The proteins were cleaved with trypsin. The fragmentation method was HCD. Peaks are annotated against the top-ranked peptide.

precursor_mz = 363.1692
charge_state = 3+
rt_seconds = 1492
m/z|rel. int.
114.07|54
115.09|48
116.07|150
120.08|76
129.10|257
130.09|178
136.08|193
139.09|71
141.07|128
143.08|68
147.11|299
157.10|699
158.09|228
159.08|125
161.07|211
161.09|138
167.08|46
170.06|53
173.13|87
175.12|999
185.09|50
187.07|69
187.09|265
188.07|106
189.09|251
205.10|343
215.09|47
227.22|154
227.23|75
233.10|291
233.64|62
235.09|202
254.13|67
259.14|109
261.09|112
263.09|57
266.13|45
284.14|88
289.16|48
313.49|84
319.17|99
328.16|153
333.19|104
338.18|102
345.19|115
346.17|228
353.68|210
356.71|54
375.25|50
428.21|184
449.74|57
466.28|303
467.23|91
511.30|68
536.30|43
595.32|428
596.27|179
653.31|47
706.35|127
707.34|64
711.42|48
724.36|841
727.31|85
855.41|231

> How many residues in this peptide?
Residues: 8.

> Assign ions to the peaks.
147.11 y1
466.28 y3
233.64 y3++
595.32 y4
724.36 y5
855.41 y6
428.21 y6++
233.10 b2
129.10 y1-H2O
130.09 y1-NH3
289.16 y4-H2O++
706.35 y5-H2O
707.34 y5-NH3
353.68 y5-H2O++
215.09 b2-H2O
205.10 a2
136.08 Imm-Y

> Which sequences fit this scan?
TMMEEYRK (confidence 99%)

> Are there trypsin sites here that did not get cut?
Count: 1. Location: after R7.

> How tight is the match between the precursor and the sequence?
A theoretical m/z of 363.1685 puts the error at +1.8 ppm.